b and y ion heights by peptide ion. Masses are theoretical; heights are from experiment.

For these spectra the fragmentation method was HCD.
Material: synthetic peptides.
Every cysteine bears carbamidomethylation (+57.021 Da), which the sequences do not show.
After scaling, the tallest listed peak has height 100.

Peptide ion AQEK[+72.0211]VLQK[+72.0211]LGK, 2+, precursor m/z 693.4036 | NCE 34
147.113	28	y1
200.103	75	b2
204.134	50	y2
317.218	31	y3
329.146	25	b3
517.334	48	y4
529.262	23	b4
645.393	37	y5
758.477	100	y6
857.545	81	y7
1057.662	49	y8
1186.704	68	y9

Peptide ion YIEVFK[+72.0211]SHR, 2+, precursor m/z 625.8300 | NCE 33
175.119	25	y1
277.155	32	b2
312.178	6	y2
373.701	7	y5 2+
399.210	21	y3
406.197	18	b3
423.235	6	y6 2+
487.756	9	y7 2+
505.266	4	b4
544.298	6	y8 2+
599.326	23	y4
746.394	51	y5
845.463	40	y6
974.505	100	y7
1087.589	7	y8

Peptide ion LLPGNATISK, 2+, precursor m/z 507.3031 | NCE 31
147.113	10	y1
227.175	15	b2
234.145	9	y2
347.229	6	y3
394.219	100	y8 2+
448.277	2	y4
519.314	4	y5
633.357	8	y6
690.378	23	y7
787.431	63	y8

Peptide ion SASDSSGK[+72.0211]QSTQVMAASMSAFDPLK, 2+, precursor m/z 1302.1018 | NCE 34
147.113	28	y1
159.076	9	b2
260.197	14	y2
357.250	100	y3
472.277	21	y4
619.345	16	y5
777.414	28	y7
792.337	18	b8
995.487	24	y9
1066.524	23	y10
1137.561	31	y11
1268.601	41	y12
1367.670	13	y13

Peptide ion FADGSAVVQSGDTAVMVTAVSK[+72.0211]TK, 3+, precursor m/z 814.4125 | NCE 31
147.113	12	y1
219.113	21	b2
248.160	18	y2
334.140	10	b3
353.211	2	y6 2+
391.161	7	b4
448.277	16	y3
478.193	2	b5
535.309	55	y4
549.230	8	b6
634.377	54	y5
648.299	41	b7
705.414	47	y6
747.367	21	b8
806.462	100	y7
875.426	23	b9
905.530	51	y8
962.458	6	b10
1019.479	1	b11
1036.571	50	y9
1097.538	1	b22 2+
1134.506	4	b12
1135.639	20	y10
1206.676	8	y11
1235.554	8	b13
1306.591	9	b14
1307.724	2	y12
1405.659	10	b15
1479.772	2	y14
1566.804	4	y15
1635.768	1	b17
1736.816	1	b18

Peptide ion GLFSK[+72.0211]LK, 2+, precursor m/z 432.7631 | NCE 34
147.113	19	y1
171.113	24	b2
260.197	36	y2
303.168	1	b5 2+
347.710	3	y5 2+
405.213	1	b4
460.313	36	y3
547.345	100	y4
694.413	98	y5

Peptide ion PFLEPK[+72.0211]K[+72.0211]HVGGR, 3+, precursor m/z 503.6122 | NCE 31
175.119	35	y1
232.140	7	y2
245.128	48	b2
263.148	10	y5 2+
289.162	28	y3
358.213	14	b3
363.206	1	y6 2+
388.230	22	y4
463.264	12	y7 2+
487.255	23	b4
511.791	100	y8 2+
525.289	27	y5
561.303	1	b8 2+
576.312	1	y9 2+
584.308	1	b5
632.854	7	y10 2+
639.348	3	b10 2+
706.388	40	y11 2+
725.405	11	y6
784.424	3	b6
925.521	3	y7
1022.574	31	y8
1151.617	5	y9

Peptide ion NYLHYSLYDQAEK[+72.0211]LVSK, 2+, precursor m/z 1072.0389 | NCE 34
147.113	37	y1
234.145	97	y2
278.114	87	b2
333.213	51	y3
391.198	69	b3
446.297	40	y4
528.257	100	b4
646.413	43	y5
691.320	67	b5
775.456	20	y6
778.352	31	b6
846.493	19	y7
876.944	24	y14 2+
891.436	17	b7
974.552	28	y8
1054.499	46	b8
1089.579	28	y9
1169.526	32	b9
1252.642	21	y10
1297.585	27	b10
1365.726	29	y11
1368.622	30	b11
1452.758	85	y12
1497.664	76	b12
1615.821	45	y13
1697.781	17	b13
1752.880	26	y14

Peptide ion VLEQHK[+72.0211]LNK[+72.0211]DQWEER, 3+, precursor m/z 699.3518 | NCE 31
175.119	70	y1
213.160	77	b2
304.162	62	y2
304.164	62	b5 2+
310.145	5	y4 2+
374.175	6	y5 2+
404.222	21	b6 2+
433.204	67	y3
470.261	2	b4
517.785	7	b8 2+
531.746	4	y7 2+
588.768	2	y8 2+
607.320	13	b5
617.843	15	b9 2+
619.283	93	y4
675.357	5	b10 2+
739.386	2	b11 2+
747.342	93	y5
807.436	41	b6
813.897	42	y11 2+
832.426	3	b12 2+
862.369	100	y6
877.926	3	y12 2+
920.520	20	b7
942.448	40	y13 2+
998.990	42	y14 2+
1034.563	26	b8
1062.485	32	y7
1176.528	41	y8
1234.679	4	b9
1289.612	19	y9
1349.706	7	b10
1477.765	2	b11
1489.728	11	y10
1626.787	1	y11

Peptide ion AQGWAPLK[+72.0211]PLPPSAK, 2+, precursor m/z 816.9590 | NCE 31
147.113	26	y1
200.103	35	b2
218.150	3	y2
257.124	33	b3
305.182	1	y3
402.235	7	y4
443.204	23	b4
499.287	100	y5
514.241	21	b5
560.342	21	y10 2+
595.861	10	y11 2+
611.294	4	b6
612.372	6	y6
709.424	50	y7
724.378	2	b7
909.540	12	y8
924.494	4	b8
1022.624	1	y9
1119.677	67	y10
1134.631	4	b10
1190.714	23	y11
1376.794	2	y12
1433.815	6	y13

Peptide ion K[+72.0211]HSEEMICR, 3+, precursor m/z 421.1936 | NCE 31
169.595	1	b2 2+
175.119	100	y1
213.111	1	b3 2+
277.632	5	b4 2+
338.182	26	b2
342.153	3	b5 2+
407.674	1	b6 2+
425.214	6	b3
448.234	1	y3
554.257	17	b4
579.274	1	y4
683.299	34	b5
814.340	8	b6
927.424	1	b7